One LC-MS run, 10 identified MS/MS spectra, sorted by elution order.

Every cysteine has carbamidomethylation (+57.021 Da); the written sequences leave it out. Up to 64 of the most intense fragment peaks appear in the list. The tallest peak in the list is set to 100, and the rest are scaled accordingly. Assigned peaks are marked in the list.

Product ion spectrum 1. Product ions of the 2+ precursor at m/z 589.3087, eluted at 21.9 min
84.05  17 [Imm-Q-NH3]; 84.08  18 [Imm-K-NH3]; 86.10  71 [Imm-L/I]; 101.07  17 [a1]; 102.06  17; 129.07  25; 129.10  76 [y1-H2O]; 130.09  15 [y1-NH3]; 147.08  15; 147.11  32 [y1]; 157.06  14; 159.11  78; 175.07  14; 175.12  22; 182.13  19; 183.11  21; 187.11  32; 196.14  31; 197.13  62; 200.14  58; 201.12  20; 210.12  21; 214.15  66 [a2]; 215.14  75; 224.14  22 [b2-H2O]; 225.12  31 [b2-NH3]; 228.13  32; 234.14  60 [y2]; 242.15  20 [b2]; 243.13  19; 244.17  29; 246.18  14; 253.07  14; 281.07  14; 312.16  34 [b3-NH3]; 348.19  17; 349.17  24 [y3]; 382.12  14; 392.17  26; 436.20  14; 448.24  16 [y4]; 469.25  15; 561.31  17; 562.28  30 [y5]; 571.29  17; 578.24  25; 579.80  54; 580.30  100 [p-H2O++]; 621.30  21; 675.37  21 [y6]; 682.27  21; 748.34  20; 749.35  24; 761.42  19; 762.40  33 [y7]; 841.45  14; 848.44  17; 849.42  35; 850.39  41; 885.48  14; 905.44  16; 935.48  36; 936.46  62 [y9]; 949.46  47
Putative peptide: QLSSSLNVN[Deamidated]SK
Probability: 95%
Runners-up: none close
Modifications: deamidation on N9 | Mass error: +3.6 ppm

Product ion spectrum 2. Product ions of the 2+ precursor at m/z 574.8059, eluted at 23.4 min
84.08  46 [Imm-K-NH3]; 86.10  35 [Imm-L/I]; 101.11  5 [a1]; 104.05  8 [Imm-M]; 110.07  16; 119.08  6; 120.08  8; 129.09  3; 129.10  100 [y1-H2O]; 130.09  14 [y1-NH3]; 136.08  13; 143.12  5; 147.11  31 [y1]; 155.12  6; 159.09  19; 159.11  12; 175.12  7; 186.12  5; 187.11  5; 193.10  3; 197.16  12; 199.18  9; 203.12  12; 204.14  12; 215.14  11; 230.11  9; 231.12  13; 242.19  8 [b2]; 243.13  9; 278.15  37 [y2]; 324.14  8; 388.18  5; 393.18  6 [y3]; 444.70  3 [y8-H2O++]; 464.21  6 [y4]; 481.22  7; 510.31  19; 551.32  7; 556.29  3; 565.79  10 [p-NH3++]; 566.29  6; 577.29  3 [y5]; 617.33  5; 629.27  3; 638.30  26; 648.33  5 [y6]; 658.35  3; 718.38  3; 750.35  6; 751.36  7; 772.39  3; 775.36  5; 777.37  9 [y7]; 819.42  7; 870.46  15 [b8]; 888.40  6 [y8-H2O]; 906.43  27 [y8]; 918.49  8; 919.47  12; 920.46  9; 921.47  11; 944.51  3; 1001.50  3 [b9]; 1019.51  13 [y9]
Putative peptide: KIEEALADMK isolated at M+1
Probability: 99%
Runners-up: none close
Modifications: none

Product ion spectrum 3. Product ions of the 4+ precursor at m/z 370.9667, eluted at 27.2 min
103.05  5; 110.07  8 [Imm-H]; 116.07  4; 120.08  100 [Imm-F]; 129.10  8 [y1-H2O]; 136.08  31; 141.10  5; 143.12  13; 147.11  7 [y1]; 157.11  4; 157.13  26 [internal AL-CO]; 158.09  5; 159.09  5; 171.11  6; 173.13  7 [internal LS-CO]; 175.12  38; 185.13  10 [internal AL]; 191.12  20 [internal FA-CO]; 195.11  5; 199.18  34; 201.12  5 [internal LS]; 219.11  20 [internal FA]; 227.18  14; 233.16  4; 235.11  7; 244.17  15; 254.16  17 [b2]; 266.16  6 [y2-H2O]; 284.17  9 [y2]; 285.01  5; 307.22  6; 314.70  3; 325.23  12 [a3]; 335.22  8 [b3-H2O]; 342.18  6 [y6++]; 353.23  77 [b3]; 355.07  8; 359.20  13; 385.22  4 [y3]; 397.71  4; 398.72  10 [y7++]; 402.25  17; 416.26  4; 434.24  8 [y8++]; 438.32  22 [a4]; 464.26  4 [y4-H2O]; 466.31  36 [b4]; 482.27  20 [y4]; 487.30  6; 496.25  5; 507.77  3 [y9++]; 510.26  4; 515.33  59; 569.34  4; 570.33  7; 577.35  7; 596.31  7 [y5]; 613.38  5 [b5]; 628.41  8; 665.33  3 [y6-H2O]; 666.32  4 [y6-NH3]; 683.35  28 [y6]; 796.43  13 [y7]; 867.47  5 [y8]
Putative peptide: RPVIFALSNPTHK isolated at M+1
Probability: 99%
Runners-up: none close
Modifications: none

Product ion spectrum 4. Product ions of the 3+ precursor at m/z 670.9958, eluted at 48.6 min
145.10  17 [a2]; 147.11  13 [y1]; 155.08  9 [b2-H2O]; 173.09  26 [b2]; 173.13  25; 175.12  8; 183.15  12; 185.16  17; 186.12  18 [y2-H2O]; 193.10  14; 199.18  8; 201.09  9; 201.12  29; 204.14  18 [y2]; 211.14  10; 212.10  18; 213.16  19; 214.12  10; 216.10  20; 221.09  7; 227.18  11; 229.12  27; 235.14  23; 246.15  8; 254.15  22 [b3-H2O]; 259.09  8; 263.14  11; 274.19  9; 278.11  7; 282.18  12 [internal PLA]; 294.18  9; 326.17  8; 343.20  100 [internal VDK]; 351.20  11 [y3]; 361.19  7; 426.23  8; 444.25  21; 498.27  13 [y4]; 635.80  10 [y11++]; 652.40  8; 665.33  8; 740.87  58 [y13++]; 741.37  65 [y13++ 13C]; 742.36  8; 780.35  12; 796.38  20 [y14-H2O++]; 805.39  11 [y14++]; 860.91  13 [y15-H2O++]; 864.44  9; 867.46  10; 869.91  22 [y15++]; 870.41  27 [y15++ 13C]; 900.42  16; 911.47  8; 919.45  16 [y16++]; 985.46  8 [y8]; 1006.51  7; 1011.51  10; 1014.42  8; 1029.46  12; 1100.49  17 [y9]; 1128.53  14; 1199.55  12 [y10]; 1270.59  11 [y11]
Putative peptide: ATVEEPLAVDKDEDFFGK isolated at M+1
Probability: 99%
Runners-up: none close
Modifications: none

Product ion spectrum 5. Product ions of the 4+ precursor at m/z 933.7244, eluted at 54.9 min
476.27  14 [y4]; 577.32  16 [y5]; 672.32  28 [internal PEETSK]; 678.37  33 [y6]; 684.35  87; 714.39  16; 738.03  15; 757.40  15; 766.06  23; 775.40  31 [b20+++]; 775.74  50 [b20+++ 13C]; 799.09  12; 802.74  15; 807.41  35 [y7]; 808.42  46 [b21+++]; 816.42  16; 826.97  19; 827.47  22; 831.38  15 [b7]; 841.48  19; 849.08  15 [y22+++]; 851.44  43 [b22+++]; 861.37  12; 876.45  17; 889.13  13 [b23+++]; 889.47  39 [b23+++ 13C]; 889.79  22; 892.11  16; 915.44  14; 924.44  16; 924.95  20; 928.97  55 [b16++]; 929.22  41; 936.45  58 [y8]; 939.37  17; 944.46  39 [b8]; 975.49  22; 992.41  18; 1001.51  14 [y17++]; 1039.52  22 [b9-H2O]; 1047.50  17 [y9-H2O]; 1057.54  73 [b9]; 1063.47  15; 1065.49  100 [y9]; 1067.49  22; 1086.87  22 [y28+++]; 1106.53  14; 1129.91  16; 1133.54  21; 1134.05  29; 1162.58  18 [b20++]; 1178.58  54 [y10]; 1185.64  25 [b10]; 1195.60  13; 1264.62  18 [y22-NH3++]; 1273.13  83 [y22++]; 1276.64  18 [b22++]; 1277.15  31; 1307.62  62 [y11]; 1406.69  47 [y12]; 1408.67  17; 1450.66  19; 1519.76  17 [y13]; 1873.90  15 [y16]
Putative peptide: DDLKEETLLKPEETSKPQEIVEIEEETTTEVK isolated at M+2
Probability: 99%
Runners-up: none close
Modifications: none

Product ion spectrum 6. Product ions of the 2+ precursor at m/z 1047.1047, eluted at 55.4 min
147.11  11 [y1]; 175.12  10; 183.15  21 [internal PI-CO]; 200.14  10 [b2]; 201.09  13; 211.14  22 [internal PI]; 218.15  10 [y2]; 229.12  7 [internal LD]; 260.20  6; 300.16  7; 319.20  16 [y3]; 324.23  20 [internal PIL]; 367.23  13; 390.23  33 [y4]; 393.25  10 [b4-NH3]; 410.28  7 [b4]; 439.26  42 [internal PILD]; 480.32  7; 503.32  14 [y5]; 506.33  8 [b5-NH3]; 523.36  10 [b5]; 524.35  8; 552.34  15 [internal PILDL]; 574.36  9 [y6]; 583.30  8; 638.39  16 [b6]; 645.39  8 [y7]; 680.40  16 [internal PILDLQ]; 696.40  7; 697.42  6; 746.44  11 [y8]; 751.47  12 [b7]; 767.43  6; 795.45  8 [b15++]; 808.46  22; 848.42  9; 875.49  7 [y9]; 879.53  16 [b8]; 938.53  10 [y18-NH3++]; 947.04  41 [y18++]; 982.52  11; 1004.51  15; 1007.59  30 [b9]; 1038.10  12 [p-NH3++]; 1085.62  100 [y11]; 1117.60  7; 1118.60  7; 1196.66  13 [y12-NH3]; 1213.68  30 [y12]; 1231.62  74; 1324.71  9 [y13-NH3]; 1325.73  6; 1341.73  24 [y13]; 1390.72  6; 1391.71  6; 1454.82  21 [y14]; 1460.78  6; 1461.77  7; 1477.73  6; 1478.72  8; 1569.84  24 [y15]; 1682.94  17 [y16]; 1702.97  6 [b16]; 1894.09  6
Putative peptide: AKPILDLQQPLETAAIATAK isolated at M+1
Probability: 99%
Runners-up: none close
Modifications: none

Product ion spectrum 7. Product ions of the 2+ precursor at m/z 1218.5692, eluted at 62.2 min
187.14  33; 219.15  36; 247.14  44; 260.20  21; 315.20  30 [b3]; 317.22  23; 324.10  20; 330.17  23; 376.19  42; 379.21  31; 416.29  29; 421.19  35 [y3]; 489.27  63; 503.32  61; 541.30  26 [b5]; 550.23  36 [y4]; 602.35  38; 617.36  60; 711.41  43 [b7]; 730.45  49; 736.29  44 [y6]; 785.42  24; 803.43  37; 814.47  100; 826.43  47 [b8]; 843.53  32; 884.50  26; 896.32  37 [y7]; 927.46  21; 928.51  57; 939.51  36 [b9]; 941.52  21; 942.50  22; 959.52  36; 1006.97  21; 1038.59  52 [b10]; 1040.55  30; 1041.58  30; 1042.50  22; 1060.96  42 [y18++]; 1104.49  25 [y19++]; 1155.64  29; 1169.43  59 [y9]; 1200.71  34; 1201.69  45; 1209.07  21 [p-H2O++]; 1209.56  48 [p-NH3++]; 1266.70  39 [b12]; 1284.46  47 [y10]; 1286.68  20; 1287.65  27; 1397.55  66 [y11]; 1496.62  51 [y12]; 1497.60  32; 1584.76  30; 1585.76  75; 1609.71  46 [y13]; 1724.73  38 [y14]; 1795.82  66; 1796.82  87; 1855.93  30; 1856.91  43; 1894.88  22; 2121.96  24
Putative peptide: KVSPEGIDIVLDCLCGEECNK isolated at M+1
Probability: 99%
Runners-up: none close
Modifications: only the fixed ones

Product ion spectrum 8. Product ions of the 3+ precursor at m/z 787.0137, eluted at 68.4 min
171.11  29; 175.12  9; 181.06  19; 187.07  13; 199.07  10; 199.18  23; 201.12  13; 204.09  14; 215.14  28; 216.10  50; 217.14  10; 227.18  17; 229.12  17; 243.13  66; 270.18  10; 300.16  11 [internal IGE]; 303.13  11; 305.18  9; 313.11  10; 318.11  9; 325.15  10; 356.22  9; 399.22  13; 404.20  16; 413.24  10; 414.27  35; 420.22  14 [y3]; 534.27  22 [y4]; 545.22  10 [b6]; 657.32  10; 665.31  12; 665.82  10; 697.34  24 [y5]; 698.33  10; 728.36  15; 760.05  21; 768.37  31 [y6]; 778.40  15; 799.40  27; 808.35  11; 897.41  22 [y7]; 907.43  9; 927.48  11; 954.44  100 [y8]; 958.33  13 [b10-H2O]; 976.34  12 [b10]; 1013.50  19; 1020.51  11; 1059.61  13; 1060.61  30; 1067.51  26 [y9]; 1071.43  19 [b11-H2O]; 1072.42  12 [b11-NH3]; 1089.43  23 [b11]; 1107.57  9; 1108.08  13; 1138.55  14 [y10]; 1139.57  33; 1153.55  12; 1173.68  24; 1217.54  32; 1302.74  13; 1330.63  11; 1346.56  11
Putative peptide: TADDAANDDSLMAIGEAYNCLK isolated at M+1
Probability: 99%
Runners-up: none close
Modifications: only the fixed ones

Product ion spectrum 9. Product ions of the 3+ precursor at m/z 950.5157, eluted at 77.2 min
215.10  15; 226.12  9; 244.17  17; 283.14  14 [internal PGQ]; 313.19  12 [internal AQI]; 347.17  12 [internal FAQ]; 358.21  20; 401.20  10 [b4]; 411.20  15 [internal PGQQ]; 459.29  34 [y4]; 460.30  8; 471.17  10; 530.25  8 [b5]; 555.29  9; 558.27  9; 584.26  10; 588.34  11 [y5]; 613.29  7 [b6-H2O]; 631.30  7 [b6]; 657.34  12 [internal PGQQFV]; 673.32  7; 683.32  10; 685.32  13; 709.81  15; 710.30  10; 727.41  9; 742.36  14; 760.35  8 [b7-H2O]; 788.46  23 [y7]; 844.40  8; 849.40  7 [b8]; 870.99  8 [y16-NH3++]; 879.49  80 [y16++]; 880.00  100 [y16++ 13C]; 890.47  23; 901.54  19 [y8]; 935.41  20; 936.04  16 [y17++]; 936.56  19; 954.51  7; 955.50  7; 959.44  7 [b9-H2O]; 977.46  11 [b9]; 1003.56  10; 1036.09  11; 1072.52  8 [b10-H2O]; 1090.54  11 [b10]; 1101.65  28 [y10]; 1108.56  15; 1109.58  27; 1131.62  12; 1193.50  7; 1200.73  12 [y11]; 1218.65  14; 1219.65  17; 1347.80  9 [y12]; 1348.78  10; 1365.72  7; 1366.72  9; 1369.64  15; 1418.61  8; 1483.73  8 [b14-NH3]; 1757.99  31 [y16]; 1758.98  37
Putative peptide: TALDETFAQIPGQQFVSIISIEPSKK isolated at M+2
Probability: 98%
Runners-up: none close
Modifications: none

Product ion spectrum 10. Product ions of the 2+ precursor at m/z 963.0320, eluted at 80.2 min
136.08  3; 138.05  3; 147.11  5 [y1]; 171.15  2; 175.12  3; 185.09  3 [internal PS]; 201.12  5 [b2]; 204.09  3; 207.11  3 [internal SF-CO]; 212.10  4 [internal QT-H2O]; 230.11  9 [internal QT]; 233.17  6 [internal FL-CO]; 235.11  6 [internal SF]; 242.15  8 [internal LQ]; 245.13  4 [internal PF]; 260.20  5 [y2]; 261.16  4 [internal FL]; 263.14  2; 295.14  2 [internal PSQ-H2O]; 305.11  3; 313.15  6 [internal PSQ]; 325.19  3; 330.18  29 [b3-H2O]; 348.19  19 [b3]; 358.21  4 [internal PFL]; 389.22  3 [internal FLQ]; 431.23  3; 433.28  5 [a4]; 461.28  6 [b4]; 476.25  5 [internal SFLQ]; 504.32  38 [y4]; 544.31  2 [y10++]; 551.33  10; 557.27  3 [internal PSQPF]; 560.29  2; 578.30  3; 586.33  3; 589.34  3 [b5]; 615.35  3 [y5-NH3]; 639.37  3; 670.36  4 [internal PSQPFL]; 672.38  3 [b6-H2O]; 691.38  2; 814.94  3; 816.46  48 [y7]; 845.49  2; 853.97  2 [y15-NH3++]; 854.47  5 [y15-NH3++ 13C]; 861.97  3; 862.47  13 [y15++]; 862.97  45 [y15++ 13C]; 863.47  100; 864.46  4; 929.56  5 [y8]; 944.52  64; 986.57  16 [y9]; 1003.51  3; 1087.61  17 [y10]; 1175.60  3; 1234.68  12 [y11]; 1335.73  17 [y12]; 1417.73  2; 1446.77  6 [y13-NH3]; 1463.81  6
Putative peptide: ISFLQTFTGLPSQPFLK isolated at M+1
Probability: 99%
Runners-up: none close
Modifications: none

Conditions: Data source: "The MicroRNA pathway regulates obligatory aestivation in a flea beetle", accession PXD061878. The biological material was derived from Psylliodes chrysocephalus. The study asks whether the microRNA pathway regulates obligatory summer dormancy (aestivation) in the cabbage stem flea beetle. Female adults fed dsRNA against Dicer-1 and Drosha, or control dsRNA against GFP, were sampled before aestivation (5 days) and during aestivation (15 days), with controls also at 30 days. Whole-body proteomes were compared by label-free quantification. Experimental condition: material: whole body, adult females (pool of 4). Proteolysis was carried out with trypsin. Instrument: Q Exactive (fragmentation by HCD).